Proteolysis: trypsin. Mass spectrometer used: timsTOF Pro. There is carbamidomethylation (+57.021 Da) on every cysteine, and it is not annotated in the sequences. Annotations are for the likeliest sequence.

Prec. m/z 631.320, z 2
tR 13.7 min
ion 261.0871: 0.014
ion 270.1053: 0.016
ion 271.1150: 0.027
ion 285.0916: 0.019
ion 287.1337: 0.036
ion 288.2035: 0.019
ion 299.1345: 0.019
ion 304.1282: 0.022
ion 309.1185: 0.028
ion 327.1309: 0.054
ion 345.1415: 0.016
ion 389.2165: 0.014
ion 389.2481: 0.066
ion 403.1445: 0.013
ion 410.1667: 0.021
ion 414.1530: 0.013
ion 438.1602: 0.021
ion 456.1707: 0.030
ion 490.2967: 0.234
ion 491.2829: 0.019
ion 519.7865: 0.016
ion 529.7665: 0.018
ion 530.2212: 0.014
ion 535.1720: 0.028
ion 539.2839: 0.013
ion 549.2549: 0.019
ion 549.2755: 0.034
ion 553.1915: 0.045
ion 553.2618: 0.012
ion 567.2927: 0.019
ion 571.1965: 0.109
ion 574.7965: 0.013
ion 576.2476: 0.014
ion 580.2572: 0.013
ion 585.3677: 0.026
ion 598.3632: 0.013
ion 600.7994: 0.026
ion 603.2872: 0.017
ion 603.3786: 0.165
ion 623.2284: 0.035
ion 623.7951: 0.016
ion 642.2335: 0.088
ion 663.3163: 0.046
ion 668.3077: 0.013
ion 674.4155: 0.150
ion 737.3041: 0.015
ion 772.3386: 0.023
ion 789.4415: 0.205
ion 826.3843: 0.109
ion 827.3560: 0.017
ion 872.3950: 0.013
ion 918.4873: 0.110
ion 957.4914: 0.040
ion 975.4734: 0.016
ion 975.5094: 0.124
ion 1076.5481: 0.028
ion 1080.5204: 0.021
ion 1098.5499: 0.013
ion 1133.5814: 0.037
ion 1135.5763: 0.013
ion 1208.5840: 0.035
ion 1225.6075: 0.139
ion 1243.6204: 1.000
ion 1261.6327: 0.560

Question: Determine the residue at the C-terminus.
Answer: R (arginine).

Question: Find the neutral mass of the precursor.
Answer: It comes to 1260.625 Da, via (m/z − 1.00728) × 2.

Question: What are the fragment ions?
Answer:
m/z 288.20: y2
m/z 389.25: y3
m/z 490.30: y4
m/z 603.38: y5
m/z 674.42: y6
m/z 789.44: y7
m/z 918.49: y8
m/z 975.51: y9
m/z 1076.55: y10
m/z 1133.58: y11
m/z 567.29: y11(2+)
m/z 287.13: b3
m/z 772.34: b8
m/z 585.37: y5-18
m/z 957.49: y9-18
m/z 270.11: b3-17
m/z 327.13: b4-17
m/z 456.17: b5-17
m/z 571.20: b6-17
m/z 642.23: b7-17
m/z 1261.63: prec
m/z 345.14: int GTGE
m/z 403.14: int TGED

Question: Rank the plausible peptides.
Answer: QGTGEDALTTLR (high, 99%)

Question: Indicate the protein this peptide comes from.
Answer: YD repeat protein (Amuc_0983, B2UQS7), residues 477 to 488; number of other genes with the same peptide: 1.

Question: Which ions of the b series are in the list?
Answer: b3 and b8.

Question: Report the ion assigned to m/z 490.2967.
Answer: The ion at m/z 490.2967 is y4, corresponding to the last 4 residues (TTLR), charge 1+.

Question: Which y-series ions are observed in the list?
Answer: y2, y3, y4, y5, y6, y7, y8, y9, y10 and y11.